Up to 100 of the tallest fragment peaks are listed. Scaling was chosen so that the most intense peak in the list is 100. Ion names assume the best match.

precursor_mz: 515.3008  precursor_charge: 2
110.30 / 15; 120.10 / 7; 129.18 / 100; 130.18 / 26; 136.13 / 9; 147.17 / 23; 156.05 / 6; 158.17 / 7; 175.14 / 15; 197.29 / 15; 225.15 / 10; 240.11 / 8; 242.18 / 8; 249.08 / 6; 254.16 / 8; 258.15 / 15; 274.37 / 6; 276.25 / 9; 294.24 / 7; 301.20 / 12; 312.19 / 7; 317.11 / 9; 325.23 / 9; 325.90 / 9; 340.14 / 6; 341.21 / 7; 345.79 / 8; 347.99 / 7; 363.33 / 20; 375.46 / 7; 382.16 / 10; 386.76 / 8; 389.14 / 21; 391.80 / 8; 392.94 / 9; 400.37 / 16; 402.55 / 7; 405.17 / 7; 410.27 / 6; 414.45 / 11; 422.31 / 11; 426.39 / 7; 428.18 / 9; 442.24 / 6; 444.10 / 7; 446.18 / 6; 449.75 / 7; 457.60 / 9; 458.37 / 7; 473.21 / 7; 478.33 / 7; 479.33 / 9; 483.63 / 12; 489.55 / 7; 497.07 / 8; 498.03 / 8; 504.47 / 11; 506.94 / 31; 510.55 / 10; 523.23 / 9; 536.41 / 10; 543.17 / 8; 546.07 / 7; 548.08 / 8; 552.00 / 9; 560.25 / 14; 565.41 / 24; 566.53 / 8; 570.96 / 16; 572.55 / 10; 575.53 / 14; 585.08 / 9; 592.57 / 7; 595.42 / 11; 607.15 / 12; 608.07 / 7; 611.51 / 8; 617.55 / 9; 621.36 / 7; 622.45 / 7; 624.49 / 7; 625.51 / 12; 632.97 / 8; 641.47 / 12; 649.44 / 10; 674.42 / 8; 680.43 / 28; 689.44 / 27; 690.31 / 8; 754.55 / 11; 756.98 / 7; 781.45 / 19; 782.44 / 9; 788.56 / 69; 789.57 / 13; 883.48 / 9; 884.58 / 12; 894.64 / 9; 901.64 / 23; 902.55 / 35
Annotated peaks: y_1 +K (147.17), y_2 +E (276.25), y_4 +DI (504.47), y_5 +A (575.53), y_6 +N (689.44), y_7 +V (788.56), y_8 +L (901.64), b_6 (641.47), b_7 +I (754.55), y_1-18 (129.18), y_8-17 (884.58), b_6-17 (624.49), y_6 isotope (690.31), y_7 isotope (789.57)
Plausible peptides:
1. KLVNADIEK (confidence 50%)
2. KLVNADLEK (confidence 50%)

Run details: Proteins were subjected to digestion with trypsin. MS instrument: Orbitrap Fusion | fragmentation: HCD. Fragment masses are of low resolution, good to about 0.5 m/z.